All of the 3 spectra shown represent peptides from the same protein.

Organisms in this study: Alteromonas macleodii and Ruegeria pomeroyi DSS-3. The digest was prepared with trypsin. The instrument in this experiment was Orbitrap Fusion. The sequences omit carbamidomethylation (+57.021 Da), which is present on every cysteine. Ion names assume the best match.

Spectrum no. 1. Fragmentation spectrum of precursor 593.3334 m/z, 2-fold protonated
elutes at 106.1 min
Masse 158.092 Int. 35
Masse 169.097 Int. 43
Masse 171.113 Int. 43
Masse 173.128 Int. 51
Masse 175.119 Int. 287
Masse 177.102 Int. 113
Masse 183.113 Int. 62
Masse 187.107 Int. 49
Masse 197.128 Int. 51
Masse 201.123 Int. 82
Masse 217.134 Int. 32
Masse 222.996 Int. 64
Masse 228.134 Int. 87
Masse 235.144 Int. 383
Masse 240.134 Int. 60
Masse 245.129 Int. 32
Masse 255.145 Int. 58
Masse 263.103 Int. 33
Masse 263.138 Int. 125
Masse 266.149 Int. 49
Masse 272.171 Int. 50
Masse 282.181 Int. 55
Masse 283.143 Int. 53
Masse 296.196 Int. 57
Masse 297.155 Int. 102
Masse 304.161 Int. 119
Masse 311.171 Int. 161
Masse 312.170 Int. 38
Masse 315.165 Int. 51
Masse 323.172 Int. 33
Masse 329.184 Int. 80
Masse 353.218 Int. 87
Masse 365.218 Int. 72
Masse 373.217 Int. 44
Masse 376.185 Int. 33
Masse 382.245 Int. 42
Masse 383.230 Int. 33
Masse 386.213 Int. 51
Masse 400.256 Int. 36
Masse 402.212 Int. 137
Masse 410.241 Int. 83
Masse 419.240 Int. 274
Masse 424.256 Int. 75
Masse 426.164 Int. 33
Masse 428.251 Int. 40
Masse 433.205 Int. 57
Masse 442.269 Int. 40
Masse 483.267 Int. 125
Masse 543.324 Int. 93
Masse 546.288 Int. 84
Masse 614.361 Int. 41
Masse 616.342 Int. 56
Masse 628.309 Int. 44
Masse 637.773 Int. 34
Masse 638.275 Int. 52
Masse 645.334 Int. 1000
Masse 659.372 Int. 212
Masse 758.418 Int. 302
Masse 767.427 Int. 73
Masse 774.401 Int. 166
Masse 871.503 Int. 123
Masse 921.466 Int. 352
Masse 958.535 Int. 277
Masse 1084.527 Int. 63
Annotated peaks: 158.092 y1-17, 169.097 int VS-18, 171.113 int AV, 173.128 int SL-28, 175.119 y1, 183.113 int SL-18, 187.107 int VS, 201.123 int SL, 217.134 int PF-28, 228.134 b3, 245.129 int PF, 297.155 b4-18, 315.165 b4, 323.172 y5^2, 400.256 a5, 402.212 y3-17, 410.241 b5-18, 419.240 y3, 428.251 b5, 628.309 y5-17, 645.334 y5, 758.418 y6, 767.427 b8, 871.503 y7, 958.535 y8
Sequences that fit:
#1 GAVSLLPEPFR (98%)
Another precursor seems to contribute: VYFDLLEER (2+, m/z 592.30): 263.138 b2, 304.161 y2, 433.205 y3, 546.288 y4, 659.372 y5, 774.401 y6, 921.466 y7, 1084.527 y8

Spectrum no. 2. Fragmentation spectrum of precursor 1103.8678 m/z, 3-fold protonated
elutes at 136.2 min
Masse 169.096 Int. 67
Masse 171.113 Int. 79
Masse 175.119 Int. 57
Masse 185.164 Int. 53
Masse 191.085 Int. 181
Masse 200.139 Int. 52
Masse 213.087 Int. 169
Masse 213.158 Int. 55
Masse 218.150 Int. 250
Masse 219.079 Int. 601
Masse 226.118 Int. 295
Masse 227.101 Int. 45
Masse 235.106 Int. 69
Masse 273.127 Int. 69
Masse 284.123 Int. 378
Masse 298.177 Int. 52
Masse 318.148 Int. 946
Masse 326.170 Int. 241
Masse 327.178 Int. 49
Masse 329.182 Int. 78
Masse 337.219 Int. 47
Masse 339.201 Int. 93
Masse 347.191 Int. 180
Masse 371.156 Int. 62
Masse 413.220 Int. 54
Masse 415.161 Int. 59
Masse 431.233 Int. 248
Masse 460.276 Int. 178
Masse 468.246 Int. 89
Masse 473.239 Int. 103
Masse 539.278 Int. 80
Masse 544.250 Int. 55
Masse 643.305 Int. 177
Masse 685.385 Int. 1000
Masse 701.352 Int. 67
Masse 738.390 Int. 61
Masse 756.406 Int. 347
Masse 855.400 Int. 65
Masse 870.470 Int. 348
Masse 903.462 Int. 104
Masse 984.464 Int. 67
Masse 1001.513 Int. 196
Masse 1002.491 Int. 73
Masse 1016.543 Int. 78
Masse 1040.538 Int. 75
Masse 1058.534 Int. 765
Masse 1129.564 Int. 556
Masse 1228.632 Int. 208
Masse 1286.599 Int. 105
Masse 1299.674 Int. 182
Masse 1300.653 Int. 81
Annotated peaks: 169.096 int PA, 171.113 int AV, 185.164 int VL-28, 191.085 a2, 200.139 y2-18, 213.087 int PD, 213.158 int VL, 218.150 y2, 219.079 b2, 226.118 int PQ, 235.106 int YA, 284.123 int PAD, 318.148 b3, 326.170 int LPD, 329.182 y3-18, 339.201 int PQI, 347.191 y3, 371.156 int SPAD, 413.220 b4-18, 415.161 int PADM, 431.233 b4, 460.276 y4, 468.246 int PQIE, 473.239 int PDIF, 539.278 int PQIEA, 643.305 b6, 685.385 y6, 701.352 int PDIFID, 738.390 b7-18, 756.406 b7, 870.470 y8, 903.462 b8, 1001.513 y9, 1016.543 b9, 1058.534 y10, 1129.564 y11, 1228.632 y12, 1299.674 y13
Sequences that fit:
#1 SMVLPDIFIDQSSPADMYAVAGMNAPQIEAK (99%)

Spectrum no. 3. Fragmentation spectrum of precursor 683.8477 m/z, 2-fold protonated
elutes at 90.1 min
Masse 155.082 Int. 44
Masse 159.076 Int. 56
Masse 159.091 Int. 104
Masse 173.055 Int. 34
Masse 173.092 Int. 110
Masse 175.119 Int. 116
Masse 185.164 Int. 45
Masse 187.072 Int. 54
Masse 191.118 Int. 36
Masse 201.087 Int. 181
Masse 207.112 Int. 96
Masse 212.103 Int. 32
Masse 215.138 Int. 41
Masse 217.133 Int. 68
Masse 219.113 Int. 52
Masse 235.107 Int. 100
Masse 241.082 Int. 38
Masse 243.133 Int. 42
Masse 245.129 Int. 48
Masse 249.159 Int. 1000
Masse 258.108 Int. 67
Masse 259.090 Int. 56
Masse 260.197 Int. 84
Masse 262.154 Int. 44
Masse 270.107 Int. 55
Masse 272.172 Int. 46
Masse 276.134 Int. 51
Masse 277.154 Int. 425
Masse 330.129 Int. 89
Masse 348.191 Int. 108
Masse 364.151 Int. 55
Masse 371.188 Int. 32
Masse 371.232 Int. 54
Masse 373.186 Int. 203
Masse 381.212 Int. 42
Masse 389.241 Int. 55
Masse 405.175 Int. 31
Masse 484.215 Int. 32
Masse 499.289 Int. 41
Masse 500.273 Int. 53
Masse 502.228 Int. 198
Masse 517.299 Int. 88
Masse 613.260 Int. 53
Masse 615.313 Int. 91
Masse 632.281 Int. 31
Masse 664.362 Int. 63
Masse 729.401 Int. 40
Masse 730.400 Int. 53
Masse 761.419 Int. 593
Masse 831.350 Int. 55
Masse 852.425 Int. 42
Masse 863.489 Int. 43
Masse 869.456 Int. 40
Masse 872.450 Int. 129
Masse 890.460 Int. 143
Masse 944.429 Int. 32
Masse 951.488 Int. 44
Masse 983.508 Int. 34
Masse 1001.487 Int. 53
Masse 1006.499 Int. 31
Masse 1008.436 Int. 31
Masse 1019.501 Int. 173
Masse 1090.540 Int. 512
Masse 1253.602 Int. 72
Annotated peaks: 173.092 int AE-28, 201.087 int AE, 207.112 int YA-28, 215.138 int EL-28, 217.133 int PF-28, 235.107 int YA, 241.082 int EE-18, 243.133 int EL, 245.129 int PF, 249.159 a2, 258.108 int QE, 259.090 int EE, 260.197 y2, 276.134 int FQ, 277.154 b2, 330.129 int AEE, 348.191 b3, 364.151 int YAE, 371.232 y3-18, 373.186 int PFQ, 381.212 y6^2, 389.241 y3, 405.175 int FQE, 499.289 y4-18, 500.273 y4-17, 502.228 int EPFQ, 517.299 y4, 615.313 int PFQEL, 664.362 y5, 761.419 y6, 872.450 y7-18, 890.460 y7, 1001.487 y8-18, 1019.501 y8, 1090.540 y9, 1253.602 y10
Sequences that fit:
#1 LYAEEPFQELK (99%)

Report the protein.
1-deoxy-D-xylulose-5-phosphate synthase (dxs, Q5LX42, Ruegeria pomeroyi).

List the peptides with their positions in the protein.
LYAEEPFQELK (202-212), GAVSLLPEPFR (217-227), SMVLPDIFIDQSSPADMYAVAGMNAPQIEAK (597-627).

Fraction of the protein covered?
Coverage = 53/642 residues = 8%.